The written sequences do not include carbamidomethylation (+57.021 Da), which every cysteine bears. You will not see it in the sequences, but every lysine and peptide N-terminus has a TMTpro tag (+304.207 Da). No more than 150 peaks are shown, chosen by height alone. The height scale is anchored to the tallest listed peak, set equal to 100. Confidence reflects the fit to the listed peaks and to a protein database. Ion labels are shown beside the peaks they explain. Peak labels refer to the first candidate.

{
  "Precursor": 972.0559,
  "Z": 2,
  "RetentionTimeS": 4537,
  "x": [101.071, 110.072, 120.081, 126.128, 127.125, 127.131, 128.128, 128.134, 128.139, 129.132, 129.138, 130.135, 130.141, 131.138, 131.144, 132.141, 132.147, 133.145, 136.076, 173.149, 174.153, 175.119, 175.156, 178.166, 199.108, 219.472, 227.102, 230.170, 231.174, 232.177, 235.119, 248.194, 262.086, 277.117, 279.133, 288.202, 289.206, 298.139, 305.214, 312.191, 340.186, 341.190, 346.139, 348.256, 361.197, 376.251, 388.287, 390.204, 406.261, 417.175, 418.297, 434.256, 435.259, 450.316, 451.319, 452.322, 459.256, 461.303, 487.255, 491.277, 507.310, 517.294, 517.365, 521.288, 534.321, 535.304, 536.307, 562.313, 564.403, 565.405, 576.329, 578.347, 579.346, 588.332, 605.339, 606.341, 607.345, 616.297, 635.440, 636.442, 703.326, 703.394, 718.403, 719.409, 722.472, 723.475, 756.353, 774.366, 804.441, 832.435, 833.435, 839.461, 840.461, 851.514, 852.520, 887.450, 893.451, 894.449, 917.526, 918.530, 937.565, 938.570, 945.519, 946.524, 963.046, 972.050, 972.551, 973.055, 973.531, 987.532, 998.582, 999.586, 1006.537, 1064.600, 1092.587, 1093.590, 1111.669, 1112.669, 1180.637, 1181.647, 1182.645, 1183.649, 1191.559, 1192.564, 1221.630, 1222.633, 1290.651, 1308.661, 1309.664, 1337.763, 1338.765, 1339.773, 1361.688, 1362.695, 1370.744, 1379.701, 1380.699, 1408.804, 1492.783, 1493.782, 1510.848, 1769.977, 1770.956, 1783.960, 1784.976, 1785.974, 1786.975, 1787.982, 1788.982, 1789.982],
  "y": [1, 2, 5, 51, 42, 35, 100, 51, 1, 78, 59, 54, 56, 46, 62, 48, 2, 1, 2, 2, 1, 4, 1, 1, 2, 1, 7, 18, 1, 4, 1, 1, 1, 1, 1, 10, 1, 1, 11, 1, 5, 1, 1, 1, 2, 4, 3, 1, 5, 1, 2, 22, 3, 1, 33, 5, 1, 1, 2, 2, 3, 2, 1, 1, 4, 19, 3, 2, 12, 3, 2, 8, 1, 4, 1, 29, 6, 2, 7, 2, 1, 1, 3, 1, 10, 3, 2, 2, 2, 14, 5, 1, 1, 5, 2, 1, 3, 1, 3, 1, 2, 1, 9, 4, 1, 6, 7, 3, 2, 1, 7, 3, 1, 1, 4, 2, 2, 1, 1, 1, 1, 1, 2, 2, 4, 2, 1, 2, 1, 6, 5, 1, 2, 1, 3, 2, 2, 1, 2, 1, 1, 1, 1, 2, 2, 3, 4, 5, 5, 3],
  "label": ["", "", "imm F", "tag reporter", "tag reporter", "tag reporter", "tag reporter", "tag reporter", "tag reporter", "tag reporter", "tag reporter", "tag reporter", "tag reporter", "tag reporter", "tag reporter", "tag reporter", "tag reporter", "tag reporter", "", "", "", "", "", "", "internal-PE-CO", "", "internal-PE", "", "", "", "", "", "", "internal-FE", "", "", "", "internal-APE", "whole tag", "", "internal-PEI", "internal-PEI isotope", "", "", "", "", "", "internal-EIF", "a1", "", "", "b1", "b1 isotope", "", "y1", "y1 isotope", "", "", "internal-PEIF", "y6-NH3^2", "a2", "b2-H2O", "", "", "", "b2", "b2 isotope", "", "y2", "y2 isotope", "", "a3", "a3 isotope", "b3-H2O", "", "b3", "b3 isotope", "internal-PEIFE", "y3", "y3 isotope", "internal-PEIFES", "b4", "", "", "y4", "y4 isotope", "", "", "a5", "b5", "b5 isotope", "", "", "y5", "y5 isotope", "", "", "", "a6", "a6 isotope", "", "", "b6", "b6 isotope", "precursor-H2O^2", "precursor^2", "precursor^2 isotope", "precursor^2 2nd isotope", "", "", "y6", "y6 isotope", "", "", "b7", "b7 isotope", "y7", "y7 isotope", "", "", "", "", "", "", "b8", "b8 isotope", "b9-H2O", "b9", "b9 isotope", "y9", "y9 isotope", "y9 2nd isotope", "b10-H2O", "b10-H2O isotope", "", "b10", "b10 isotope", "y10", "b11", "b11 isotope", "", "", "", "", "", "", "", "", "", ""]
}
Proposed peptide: ETAPEIFESAIK (0.99)
Modified residues: only the fixed ones | Monoisotopic mass: 1942.0908 Da | Backbone bonds with an ion: 11 of 11 | Observed mass: 1942.097 Da | Order not shown by the fragments: none

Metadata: Taxonomy: Arabidopsis thaliana. Sample conditions: material: seedlings; medium: MS solid medium. Digest: trypsin. Precursors were fragmented using HCD; instrument: Q Exactive HF.